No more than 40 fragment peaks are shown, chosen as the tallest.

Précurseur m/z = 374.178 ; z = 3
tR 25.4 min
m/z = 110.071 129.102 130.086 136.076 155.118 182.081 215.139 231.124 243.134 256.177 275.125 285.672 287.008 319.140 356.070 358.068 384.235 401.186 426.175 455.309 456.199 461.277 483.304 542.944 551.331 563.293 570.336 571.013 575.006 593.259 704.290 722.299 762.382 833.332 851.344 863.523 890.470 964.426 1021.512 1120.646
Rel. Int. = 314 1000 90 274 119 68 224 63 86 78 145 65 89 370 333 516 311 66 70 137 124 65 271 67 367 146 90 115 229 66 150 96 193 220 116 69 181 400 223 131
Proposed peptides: {"GVLEEHHHY": 0.99}
Elemental formula: C50H69N15O15 | Theoretical neutral mass: 1119.5098 Da | Protein: Methylcytosine dioxygenase TET2 (TET2, Q6N021) | Protein positions: 429-437 | Measured neutral mass: 1119.512 Da
Fragment matches:
110.071	imm H
129.102	a2
136.076	imm Y
182.081	y1
215.139	internal LE-CO
243.134	internal LE
275.125	internal HH
319.140	y2
426.175	y6^2
456.199	y3
593.259	y4
704.290	y5-H2O
722.299	y5
833.332	y6-H2O
851.344	y6
964.426	y7

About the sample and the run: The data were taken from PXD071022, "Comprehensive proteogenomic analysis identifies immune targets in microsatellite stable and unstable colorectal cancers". Taxon: Homo sapiens. Recorded for this sample: material: primary tumor tissue (colon); clinical group: colorectal adenocarcinoma; extract: HLA class I peptides (W6/32 immunoprecipitation). Keep in mind that nobody digested this sample with a protease before measuring it. Run on Orbitrap Ascend.